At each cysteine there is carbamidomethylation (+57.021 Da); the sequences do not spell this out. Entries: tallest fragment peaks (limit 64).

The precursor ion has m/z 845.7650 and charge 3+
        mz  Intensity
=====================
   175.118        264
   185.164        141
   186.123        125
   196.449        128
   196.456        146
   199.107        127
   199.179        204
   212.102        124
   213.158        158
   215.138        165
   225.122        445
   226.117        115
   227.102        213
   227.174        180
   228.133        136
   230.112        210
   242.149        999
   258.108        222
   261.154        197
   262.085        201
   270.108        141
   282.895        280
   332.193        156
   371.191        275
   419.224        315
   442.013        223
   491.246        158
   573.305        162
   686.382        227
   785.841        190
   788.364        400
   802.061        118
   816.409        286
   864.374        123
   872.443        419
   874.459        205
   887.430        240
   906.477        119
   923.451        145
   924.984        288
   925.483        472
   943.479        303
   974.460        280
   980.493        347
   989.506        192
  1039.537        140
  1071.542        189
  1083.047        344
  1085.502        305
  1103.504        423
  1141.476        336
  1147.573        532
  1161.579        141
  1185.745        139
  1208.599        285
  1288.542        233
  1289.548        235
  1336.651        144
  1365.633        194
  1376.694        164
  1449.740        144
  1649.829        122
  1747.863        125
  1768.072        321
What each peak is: y_2 = 261.154; y_3 = 332.193; y_4 = 419.224; y_7 = 686.382; y_9 = 872.443; y_10 = 943.479; y_11 = 1071.542; y_12 = 1208.599; y_13 = 1336.651; y_14 = 1449.740; y_17²⁺ = 874.459; y_18²⁺ = 924.984; y_20²⁺ = 1039.537; y_21²⁺ = 1083.047; y_22²⁺ = 1147.573; b_2 = 242.149; b_3 = 371.191; b_7 = 788.364; b_8 = 887.430; y_10-H2O = 925.483; y_16-NH3²⁺ = 816.409; y_19-NH3²⁺ = 980.493; b_2-NH3 = 225.122; int. TQ-H2O = 212.102; int. VQ = 228.133; int. TQ = 230.112; int. QE = 258.108
Top candidate: LQESTQTVQALQHQAGEGPLSANK [0.99]
Monoisotopic mass: 2534.2725 Da
Bonds covered: 16 of 23
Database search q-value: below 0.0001
Source protein: Serine/threonine-protein kinase MRCK alpha (CDC42BPA, A0A671WHU1)
Observed mass: 2534.273 Da
Order not shown by the fragments: L1-Q2, T5-Q6, Q9-A10, G16-E17, G18-L20, N23-K24

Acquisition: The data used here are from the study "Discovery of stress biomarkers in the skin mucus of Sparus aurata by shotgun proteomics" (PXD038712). The biological source of the sample is Sparus aurata. Sample details: material: skin mucus; treatment: repeated net-handling. Proteins were proteolysed with trypsin. MS/MS acquired on Q Exactive.